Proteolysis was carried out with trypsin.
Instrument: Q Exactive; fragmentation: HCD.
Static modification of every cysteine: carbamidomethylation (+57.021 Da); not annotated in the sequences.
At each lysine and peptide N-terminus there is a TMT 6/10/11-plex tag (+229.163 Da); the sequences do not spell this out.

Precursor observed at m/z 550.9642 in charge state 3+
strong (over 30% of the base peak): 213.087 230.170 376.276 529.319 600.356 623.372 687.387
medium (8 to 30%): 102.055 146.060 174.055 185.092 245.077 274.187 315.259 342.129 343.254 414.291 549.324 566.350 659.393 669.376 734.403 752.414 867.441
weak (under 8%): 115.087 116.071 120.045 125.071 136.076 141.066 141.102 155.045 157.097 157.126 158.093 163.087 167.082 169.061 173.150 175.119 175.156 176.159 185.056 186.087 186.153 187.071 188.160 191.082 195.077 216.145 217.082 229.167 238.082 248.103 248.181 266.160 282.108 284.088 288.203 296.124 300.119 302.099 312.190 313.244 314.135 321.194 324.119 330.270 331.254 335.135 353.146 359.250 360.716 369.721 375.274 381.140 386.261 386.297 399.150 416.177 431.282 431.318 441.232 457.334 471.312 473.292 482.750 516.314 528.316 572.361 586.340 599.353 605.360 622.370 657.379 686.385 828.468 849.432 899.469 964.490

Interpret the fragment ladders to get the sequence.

The precursor ion (m/z 550.9642, charge 3+) has a neutral mass of 1649.871 Da.

y series from the C-terminal end, starting value H2O + H+ (19.018):
y1 376.276: +357.258 = K(+229.16)
y2 566.350: +190.074 = W(+3.99)
y3 623.372: +57.022 = G
y4 752.414: +129.042 = E
y5 867.441: +115.027 = D
y6 964.490: +97.049 = P
Whole peptide (MH+) minus the last y ion: 686.39 = a gap (residues unknown)

b fragments, read from the N-terminus, starting with one proton (1.007):
b1 343.254: +342.247 = L/I with the terminal +229.16
b2 414.291: +71.037 = A
b3 529.319: +115.028 = D
b4 600.356: +71.037 = A
b5 687.387: +87.031 = S
b7 899.469: +212.082 = tentatively D + P, order unknown

Answer: the peptide is IADASPDEGW(+3.99)K, with calculated mass 1649.867 Da. These steps cannot tell L from I.

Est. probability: 90%
Peaks accounted for:
- 102.055: immonium E
- 157.097: internal SP-CO
- 167.082: internal SP-H2O
- 185.092: internal SP
- 187.071: internal AD
- 213.087: internal PD
- 217.082: internal DE-CO
- 230.170: cleaved tag
- 245.077: internal DE
- 248.103: internal GW(+3.99)
- 282.108: internal SPD-H2O
- 284.088: internal DEG-H2O
- 300.119: internal SPD
- 302.099: internal DEG
- 312.190: y3²⁺
- 315.259: a1
- 324.119: internal PDE-H2O
- 342.129: internal PDE
- 343.254: b1
- 359.250: y1-NH3
- 376.276: y1
- 386.297: a2
- 399.150: internal PDEG
- 414.291: b2
- 482.750: y6²⁺
- 529.319: b3
- 549.324: y2-NH3
- 566.350: y2
- 572.361: a4
- 600.356: b4
- 605.360: y3-H2O
- 623.372: y3
- 659.393: a5
- 669.376: b5-H2O
- 687.387: b5
- 734.403: y4-H2O
- 752.414: y4
- 849.432: y5-H2O
- 867.441: y5
- 899.469: b7
- 964.490: y6